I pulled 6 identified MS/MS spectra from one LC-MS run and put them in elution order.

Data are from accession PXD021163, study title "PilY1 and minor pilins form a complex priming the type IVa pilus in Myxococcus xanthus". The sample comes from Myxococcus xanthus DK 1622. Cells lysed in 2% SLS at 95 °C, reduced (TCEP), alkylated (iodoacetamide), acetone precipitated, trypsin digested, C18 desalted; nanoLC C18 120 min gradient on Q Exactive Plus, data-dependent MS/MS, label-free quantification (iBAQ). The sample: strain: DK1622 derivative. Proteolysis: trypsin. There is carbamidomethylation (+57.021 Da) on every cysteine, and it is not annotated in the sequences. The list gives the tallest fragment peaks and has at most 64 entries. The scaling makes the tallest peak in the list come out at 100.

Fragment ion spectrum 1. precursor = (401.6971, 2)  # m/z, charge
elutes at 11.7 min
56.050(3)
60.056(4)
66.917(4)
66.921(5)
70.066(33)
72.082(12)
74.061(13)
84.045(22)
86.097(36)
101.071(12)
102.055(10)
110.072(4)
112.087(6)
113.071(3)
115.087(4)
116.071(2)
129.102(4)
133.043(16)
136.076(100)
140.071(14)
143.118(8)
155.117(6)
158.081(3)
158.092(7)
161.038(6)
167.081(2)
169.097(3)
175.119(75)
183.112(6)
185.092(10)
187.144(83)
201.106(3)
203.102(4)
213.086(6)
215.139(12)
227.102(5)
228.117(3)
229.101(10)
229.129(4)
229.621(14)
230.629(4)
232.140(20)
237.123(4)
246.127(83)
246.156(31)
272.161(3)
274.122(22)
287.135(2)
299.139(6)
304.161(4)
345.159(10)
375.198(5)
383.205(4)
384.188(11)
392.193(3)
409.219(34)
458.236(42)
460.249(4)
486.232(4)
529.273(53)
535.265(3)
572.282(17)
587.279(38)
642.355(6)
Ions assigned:
246.127,a2
175.119,y1
529.273,y5
458.236,y4
86.097,immonium L/I
70.066,immonium P
84.045,immonium E-H2O
274.122,b2
232.140,y2
133.043,a1
229.621,y4 2+
345.159,b3
102.055,immonium E
158.092,y1-NH3
112.087,immonium R-NH3
642.355,y6
227.102,int(PE)
169.097,int(AP)
Candidate peptides:
1. CLAPEGR, probability 99%
Formula: C32H55N11O11S | Calculated monoisotopic mass: 801.3803 Da | Matched intensity: 47%

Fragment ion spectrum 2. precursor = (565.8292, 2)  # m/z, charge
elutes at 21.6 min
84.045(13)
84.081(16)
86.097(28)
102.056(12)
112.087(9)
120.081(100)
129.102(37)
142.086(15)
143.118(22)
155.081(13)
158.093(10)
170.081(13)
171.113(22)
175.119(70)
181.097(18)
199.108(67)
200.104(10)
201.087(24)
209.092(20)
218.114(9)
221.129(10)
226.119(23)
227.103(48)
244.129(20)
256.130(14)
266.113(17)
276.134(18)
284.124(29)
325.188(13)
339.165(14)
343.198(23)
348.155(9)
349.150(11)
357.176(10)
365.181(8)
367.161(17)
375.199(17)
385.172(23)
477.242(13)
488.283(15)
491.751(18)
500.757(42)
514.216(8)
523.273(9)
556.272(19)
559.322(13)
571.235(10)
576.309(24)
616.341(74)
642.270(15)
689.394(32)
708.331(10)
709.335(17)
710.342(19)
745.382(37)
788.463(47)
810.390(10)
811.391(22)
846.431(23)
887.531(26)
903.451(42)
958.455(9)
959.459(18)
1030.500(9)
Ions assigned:
175.119,y1
227.103,b2-NH3
788.463,y8
689.394,y7
86.097,immonium L/I
887.531,y9
576.309,y6
343.198,b3
226.119,b2-H2O
244.129,b2
84.081,immonium K-NH3
477.242,y5
325.188,b3-H2O
158.093,y1-NH3
112.087,immonium R-NH3
Candidate peptides:
1. DKVVLVTGGSR, probability 99%
Formula: C48H87N15O16 | Calculated monoisotopic mass: 1129.6455 Da | Matched intensity: 28%

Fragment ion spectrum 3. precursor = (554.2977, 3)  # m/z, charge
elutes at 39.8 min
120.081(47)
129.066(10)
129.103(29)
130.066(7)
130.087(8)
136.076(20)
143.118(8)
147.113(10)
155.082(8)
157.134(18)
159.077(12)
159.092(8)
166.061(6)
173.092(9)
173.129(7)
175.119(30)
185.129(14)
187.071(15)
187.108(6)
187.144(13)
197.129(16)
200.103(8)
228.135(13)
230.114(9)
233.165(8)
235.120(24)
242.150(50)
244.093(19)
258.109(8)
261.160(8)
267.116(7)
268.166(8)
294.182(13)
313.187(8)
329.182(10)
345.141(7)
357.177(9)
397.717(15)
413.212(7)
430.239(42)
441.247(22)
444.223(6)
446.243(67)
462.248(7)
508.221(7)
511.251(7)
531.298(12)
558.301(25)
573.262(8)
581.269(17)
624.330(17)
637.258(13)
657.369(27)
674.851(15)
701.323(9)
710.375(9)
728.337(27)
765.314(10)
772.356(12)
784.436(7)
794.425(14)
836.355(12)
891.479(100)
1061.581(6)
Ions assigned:
891.479,y8
446.243,y8 2+
242.150,b3
430.239,y4
175.119,y1
657.369,y6
558.301,y5
235.120,int(PH)
244.093,int(GEG)
157.134,int(AL-CO)
624.330,y12 2+
674.851,y13 2+
187.071,int(GE)
397.717,y7 2+
185.129,int(AL)
794.425,y7
228.135,int(VQ)
159.077,int(TG)
531.298,y10 2+
129.066,b2
710.375,y14 2+
230.114,int(ATG)
357.177,int(GEGL)
173.092,int(AT)
313.187,b4
155.082,int(PG)
268.166,int(GLP)
413.212,y4-NH3
462.248,int(PHVQ)
345.141,int(TGEG)
1061.581,y10
Candidate peptides:
1. GALATGEGLPHVQPGTR, probability 99%
Formula: C71H117N23O23 | Calculated monoisotopic mass: 1659.8693 Da | Matched intensity: 61%
Looks chimeric with: SHGVAEFVAQEEM(ox)GR [z=3] - y4 508.221, b6 581.269, y5 637.258, b7 728.337, y6 765.314, y7 836.355

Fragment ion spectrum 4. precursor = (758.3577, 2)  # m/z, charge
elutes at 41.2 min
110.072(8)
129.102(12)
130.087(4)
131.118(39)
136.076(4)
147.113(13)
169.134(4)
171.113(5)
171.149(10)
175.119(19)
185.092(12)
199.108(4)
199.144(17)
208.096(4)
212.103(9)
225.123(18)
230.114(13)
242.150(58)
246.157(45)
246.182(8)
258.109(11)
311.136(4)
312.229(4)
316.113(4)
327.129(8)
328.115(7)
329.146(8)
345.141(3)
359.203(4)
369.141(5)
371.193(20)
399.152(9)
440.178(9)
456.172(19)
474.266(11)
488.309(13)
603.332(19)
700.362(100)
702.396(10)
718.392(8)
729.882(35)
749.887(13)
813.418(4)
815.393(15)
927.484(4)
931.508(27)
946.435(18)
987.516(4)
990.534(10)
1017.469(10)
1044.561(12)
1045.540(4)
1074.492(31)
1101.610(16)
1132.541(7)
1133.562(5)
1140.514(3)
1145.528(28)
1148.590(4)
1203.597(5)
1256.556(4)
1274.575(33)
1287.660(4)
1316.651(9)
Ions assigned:
700.362,y6
242.150,b2
246.157,y2
1274.575,y12
1074.492,y10
1145.528,y11
371.193,b3
175.119,y1
225.123,b2-NH3
946.435,y8
815.393,y7
230.114,int(QE-CO)
474.266,y4
258.109,int(QE)
1017.469,y9
329.146,int(QEA)
311.136,int(QEA-H2O)
1256.556,y12-H2O
Candidate peptides:
1. LQEAGAMDPELDAR, probability 99%
Formula: C62H102N18O24S | Calculated monoisotopic mass: 1514.7035 Da | Matched intensity: 50%

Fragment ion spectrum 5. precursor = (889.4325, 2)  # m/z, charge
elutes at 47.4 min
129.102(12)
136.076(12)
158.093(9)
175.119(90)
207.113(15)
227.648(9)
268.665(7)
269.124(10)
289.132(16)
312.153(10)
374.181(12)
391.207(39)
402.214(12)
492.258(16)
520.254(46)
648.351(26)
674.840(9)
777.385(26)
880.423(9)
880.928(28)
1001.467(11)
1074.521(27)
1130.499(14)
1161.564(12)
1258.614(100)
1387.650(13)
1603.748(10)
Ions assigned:
1258.614,y12
175.119,y1
520.254,b4
391.207,b3
880.928,precursor-NH3 2+
1074.521,y10
648.351,y6
777.385,y7
492.258,a4
289.132,y2-NH3
207.113,a2
1130.499,b10
1387.650,y13
374.181,b3-NH3
1161.564,y11
402.214,y3-NH3
1001.467,b9
1603.748,b15
880.423,precursor-H2O 2+
158.093,y1-NH3
Candidate peptides:
1. SFREPSPAEESAALMR, probability 90%
Formula: C75H120N22O26S | Calculated monoisotopic mass: 1776.8465 Da | Matched intensity: 88%

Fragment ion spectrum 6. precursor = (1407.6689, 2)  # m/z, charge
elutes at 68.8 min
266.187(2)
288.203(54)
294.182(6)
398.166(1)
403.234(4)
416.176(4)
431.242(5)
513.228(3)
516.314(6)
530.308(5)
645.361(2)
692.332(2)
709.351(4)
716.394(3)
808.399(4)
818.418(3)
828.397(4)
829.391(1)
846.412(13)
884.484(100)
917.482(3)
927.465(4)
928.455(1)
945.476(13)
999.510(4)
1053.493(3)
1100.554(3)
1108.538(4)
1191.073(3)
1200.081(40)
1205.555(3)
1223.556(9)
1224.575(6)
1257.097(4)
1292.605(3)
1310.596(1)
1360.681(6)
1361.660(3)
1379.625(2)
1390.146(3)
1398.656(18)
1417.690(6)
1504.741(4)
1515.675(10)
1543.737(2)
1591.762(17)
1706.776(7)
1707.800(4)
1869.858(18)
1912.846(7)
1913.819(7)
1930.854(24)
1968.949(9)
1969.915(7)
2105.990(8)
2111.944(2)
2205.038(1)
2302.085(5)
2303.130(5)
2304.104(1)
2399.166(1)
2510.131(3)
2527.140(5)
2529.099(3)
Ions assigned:
884.484,y8
288.203,y2
1200.081,y22 2+
1930.854,b18
1869.858,y17
1398.656,precursor-H2O 2+
1591.762,y15
945.476,b9
846.412,b8
1968.949,y18
1223.556,b11
2105.990,y19
1913.819,b18-NH3
1912.846,b18-H2O
1706.776,y16
294.182,int(PPV)
1417.690,y13
1360.681,y12
516.314,y4
2302.085,y21
431.242,int(PPVH)
2527.140,b24
530.308,int(PPVHV)
1108.538,b10
999.510,y9
1257.097,y23 2+
403.234,y3
1504.741,y14
709.351,b7
927.465,b9-H2O
416.176,b4
828.397,b8-H2O
1100.554,y10
1191.073,y22-H2O 2+
818.418,a8
513.228,b5
716.394,y6
1053.493,y19 2+
1205.555,b11-H2O
1292.605,y24 2+
2510.131,b24-NH3
917.482,a9
1379.625,b13-H2O
645.361,y5
692.332,b7-NH3
829.391,b8-NH3
1310.596,b12
928.455,b9-NH3
2399.166,y22
2205.038,y20
398.166,b4-H2O
Candidate peptides:
1. ETANPPVHVYDSSGPYTDPAAELDLR, probability 99%
Formula: C123H184N32O44 | Calculated monoisotopic mass: 2813.3144 Da | Matched intensity: 90%